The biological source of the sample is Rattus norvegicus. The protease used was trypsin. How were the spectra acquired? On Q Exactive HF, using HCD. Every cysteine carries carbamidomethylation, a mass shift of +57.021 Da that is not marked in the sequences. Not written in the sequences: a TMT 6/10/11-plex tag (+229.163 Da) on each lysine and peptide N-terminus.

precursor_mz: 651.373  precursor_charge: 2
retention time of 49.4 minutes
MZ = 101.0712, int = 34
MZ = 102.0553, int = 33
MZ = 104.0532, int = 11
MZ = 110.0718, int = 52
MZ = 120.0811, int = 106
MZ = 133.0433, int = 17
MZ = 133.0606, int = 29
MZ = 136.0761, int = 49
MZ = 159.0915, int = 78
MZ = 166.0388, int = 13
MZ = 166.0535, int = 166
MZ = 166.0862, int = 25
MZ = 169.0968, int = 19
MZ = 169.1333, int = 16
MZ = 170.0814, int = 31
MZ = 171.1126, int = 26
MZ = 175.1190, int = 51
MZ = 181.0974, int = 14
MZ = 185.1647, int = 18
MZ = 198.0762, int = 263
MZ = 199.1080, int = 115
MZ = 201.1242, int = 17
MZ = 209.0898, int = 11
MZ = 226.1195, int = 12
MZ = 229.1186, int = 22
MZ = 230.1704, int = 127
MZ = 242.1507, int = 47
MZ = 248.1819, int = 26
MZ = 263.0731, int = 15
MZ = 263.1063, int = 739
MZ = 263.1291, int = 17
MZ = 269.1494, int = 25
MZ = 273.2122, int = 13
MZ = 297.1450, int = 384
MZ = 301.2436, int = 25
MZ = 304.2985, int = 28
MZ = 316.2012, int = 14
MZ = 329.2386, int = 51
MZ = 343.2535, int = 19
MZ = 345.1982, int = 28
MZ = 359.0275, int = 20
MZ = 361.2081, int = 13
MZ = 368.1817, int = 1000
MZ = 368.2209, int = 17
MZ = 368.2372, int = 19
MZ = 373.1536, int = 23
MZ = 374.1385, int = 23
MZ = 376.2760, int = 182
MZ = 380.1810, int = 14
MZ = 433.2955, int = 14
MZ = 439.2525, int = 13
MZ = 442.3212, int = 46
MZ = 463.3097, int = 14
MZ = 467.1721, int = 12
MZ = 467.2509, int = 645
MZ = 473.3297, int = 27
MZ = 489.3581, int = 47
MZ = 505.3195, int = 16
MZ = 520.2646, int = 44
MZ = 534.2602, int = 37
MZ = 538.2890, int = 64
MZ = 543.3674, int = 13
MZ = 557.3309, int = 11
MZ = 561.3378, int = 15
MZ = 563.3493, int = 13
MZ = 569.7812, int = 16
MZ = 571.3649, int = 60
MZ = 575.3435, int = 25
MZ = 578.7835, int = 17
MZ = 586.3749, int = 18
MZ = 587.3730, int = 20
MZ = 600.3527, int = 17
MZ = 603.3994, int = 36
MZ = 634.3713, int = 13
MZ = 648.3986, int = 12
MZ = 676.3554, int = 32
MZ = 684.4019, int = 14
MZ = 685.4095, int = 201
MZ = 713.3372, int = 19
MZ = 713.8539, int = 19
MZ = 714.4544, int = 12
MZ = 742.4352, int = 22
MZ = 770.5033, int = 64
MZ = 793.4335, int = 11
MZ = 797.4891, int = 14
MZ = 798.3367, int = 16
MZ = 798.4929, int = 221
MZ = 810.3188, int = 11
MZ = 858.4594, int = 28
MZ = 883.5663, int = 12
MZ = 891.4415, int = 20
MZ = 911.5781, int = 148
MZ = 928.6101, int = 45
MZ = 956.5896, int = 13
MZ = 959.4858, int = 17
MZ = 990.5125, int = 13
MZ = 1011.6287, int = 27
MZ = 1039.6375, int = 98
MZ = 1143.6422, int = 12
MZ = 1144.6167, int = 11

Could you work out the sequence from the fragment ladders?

Precursor m/z 651.373, charge 2+, neutral mass 1300.731 Da.

b ladder, read from the N-terminal end, beginning with a proton (1.007):
b1 329.2386: +328.2313 = V with the terminal +229.16
b2 442.3212: +113.0826 = L/I
b3 571.3649: +129.0437 = E
b4 685.4095: +114.0446 = N
b5 798.4929: +113.0834 = L/I
b6 911.5781: +113.0852 = L/I
b7 1039.6375: +128.0594 = Q
What remains between the final b ion and the whole peptide (MH+, less water)? 244.09 = a gap that may be M(+15.99) + P (this step gives no order)

Combined: VLENLLQ[gap 244.09]. These steps give only the mass of each gap. Read L as L or I.

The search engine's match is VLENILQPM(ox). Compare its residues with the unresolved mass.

- PM(ox): calculated 244.088, observed 244.09
Total: 1300.726 Da calculated, 1300.731 Da from the precursor.

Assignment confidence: 98%
Labelled peaks: 166.0535 (y1 +M(ox)) | 263.1063 (y2 +P) | 329.2386 (b1 +V) | 442.3212 (b2 +L) | 571.3649 (b3 +E) | 685.4095 (b4 +N) | 798.4929 (b5 +I) | 911.5781 (b6 +L) | 1039.6375 (b7 +Q) | 199.1080 (y2-CH4SO) | 373.1536 (y3-H2O) | 374.1385 (y3-NH3) | 301.2436 (a1) | 543.3674 (a3) | 770.5033 (a5) | 101.0712 (imm. Q) | 102.0553 (imm. E) | 104.0532 (imm. M) | 230.1704 (intact tag)